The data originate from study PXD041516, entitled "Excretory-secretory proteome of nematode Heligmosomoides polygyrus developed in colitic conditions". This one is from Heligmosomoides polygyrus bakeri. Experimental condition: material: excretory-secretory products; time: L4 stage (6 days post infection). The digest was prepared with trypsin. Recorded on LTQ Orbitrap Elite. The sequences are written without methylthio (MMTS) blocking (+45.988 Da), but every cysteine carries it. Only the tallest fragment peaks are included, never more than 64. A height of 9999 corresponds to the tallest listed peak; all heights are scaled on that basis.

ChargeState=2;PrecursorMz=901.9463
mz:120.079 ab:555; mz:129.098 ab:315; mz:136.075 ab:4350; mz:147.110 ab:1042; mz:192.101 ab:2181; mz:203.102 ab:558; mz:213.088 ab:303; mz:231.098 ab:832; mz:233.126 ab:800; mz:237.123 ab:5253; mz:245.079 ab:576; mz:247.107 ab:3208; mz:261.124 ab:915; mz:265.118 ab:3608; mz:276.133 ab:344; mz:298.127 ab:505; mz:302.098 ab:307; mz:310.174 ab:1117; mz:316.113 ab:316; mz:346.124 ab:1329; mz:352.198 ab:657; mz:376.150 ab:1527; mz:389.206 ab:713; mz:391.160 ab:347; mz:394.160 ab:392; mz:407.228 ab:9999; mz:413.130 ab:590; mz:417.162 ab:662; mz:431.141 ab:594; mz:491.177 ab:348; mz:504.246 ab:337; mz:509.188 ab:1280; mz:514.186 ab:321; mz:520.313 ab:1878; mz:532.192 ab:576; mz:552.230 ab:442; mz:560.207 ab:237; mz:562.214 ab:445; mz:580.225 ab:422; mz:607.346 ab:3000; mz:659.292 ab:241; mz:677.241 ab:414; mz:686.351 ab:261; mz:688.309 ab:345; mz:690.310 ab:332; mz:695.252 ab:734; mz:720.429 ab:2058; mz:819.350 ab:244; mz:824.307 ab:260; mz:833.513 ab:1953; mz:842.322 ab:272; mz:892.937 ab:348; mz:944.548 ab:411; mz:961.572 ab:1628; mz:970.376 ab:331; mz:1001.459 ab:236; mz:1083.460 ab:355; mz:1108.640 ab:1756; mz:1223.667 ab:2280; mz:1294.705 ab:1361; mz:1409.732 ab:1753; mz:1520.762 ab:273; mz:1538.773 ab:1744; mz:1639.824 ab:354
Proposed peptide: YTEDADFQLLSLPYK
Confidence: 99%
Modifications: none | Formula: C84H123N17O27 | Source protein: SERPIN domain-containing protein (HPBE_LOCUS6112, A0A183FH93) | Protein's organism: Heligmosomoides polygyrus | Observed mass: 1801.878 Da | Residues whose order the peaks leave open: Y14-K15
Explained peaks: 310.174 y2; 407.228 y3; 520.313 y4; 607.346 y5; 720.429 y6; 833.513 y7; 961.572 y8; 1108.640 y9; 1223.667 y10; 1294.705 y11; 1409.732 y12; 1538.773 y13; 1639.824 y14; 265.118 b2; 394.160 b3; 509.188 b4; 580.225 b5; 695.252 b6; 842.322 b7; 970.376 b8; 1083.460 b9; 944.548 y8-NH3; 1520.762 y13-H2O; 247.107 b2-H2O; 376.150 b3-H2O; 491.177 b4-H2O; 562.214 b5-H2O; 677.241 b6-H2O; 824.307 b7-H2O; 237.123 a2; 552.230 a5; 892.937 precursor-H2O 2+; 203.102 internal-TE-CO; 213.088 internal-TE-H2O; 231.098 internal-TE; 245.079 internal-ED; 261.124 internal-PY; 276.133 internal-FQ; 302.098 internal-DAD; 316.113 internal-EDA; 346.124 internal-TED; 391.160 internal-DFQ; 417.162 internal-TEDA; 431.141 internal-EDAD; 504.246 internal-DFQL; 120.079 imm(F); 136.075 imm(Y)